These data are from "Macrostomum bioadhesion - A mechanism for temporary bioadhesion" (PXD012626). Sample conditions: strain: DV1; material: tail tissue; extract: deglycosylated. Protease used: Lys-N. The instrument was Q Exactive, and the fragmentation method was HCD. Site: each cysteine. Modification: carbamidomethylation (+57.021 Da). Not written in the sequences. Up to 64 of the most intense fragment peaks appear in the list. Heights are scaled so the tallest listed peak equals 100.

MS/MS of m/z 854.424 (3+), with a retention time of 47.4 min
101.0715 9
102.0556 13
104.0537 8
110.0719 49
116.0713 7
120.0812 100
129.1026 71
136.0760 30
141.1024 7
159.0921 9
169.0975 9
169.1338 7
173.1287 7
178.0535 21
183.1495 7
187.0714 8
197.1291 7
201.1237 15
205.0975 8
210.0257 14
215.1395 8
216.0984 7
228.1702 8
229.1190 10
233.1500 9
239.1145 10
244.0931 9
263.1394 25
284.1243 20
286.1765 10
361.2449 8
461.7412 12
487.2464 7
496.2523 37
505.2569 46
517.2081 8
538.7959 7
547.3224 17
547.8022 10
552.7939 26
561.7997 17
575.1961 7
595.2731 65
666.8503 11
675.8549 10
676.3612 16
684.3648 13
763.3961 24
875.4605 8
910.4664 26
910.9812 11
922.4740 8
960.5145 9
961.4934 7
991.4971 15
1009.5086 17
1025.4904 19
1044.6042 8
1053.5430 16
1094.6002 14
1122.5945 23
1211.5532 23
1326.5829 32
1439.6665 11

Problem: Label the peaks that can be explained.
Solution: 120.0812 is Imm-F; 110.0719 is Imm-H; 505.2569 is b9++; 496.2523 is b9-H2O++; 1326.5829 is y12+; 910.4664 is y8+; 552.7939 is b10-H2O++; 763.3961 is y7+; 1211.5532 is y11+; 1122.5945 is b10+; 1025.4904 is y9+; 547.3224 is y5+; 1009.5086 is b9+; 561.7997 is b10++; 676.3612 is y6+; 991.4971 is b9-H2O+; 201.1237 is SL internal; 1094.6002 is a10+; 102.0556 is Imm-E; 461.7412 is b8++; 666.8503 is b12-H2O++; 1439.6665 is y13+; 675.8549 is b12++; 239.1145 is b2+; 229.1190 is VE internal; 922.4740 is b8+; 187.0714 is GE internal; 215.1395 is LT internal; 173.1287 is SL-CO internal; 197.1291 is LT-H2O internal

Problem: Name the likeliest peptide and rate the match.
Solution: HTARVEVESLIDGEDFSESLTRA - 99%